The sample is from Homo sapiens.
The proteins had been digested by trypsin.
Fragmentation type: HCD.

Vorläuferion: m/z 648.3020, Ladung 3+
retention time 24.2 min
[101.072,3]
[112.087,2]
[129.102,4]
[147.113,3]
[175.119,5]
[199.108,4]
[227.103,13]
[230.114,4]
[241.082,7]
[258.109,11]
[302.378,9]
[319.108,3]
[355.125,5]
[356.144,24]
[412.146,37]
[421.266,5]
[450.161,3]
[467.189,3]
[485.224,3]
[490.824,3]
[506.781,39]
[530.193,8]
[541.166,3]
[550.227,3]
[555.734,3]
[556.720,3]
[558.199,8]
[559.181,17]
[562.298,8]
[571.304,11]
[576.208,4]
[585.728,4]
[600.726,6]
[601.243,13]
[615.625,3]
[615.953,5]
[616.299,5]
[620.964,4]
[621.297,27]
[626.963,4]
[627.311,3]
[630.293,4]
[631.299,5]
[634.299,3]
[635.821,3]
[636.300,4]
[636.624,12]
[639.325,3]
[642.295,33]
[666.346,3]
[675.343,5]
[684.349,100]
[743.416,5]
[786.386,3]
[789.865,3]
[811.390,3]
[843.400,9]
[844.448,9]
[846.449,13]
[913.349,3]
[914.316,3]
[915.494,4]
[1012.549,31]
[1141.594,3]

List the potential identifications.
- QENGM[Oxidation]PEEPATTARGGPGK - 99%

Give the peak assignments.
101.072 a_1+
112.087 imm. R-NH3
129.102 y_1-H2O+
147.113 y_1+
199.108 internal-PE-CO
227.103 internal-PE
230.114 a_2+
241.082 b_2-NH3+
258.109 b_2+
319.108 internal-NGM[Oxidation]
355.125 b_3-NH3+
356.144 internal-PEE
412.146 b_4-NH3+
506.781 y_11++
558.199 b_5-H2O+
559.181 b_5-NH3+
562.298 y_12-H2O++
571.304 y_12++
576.208 b_5+
627.311 y_13-NH3++
635.821 y_13++
642.295 p-H2O+++
675.343 y_14-H2O++
684.349 y_14++
743.416 y_8+
786.386 y_16++
843.400 y_17++
914.316 b_8-NH3+
915.494 y_10+
1012.549 y_11+
1141.594 y_12+